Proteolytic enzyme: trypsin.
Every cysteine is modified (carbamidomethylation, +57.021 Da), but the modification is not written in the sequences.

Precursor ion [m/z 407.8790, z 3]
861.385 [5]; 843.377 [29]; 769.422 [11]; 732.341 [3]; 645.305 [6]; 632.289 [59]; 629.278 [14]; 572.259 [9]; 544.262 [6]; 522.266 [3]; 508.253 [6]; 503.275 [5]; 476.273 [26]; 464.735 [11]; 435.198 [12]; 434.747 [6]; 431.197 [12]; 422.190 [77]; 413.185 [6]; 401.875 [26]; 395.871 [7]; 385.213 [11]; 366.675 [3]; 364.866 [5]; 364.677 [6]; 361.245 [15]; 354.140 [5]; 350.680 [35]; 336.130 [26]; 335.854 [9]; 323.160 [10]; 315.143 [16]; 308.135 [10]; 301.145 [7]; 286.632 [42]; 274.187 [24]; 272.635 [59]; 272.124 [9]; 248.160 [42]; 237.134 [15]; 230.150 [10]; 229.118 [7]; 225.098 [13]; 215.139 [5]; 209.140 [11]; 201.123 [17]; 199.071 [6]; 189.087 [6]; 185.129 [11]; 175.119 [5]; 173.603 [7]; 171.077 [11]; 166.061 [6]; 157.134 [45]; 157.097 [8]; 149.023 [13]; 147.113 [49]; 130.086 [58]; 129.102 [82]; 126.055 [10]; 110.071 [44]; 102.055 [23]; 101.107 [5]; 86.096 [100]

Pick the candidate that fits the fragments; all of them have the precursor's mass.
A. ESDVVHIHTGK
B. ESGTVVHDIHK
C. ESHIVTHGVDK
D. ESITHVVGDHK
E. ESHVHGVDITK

Final answer: E, ESHVHGVDITK. Ion matches (b and y): 2 for A, 3 for B, 4 for C, 2 for D and 11 for E.

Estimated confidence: 99%
Assignments:
ion	m/z
imm(L/I)	86.096
y1-18	129.102
b8-18^2	422.190
y1-17	130.086
y1	147.113
imm(H)	110.071
y2	248.160
b5-18^2	286.632
b8-18	843.377
prec-18^3	401.875
y4	476.273
b3-18	336.130
a1	102.055
int(DI-28)	201.123
b6-18^2	315.143
int(HV)	237.134
y3	361.245
b6-18	629.278
int(SH)	225.098
b4-18	435.198
b8^2	431.197
y7^2	385.213
int(HV-28)	209.140
y7	769.422
y2-18	230.150
int(GVD)	272.124
b5-18	572.259
y9^3	335.854
int(GV)	157.097
int(DI)	229.118
b7-18^2	364.677
y8^2	434.747
a2	189.087
b2-18	199.071
imm(K)	101.107
b3	354.140
int(IT)	215.139
b8	861.385
y10^3	364.866
y9^2	503.275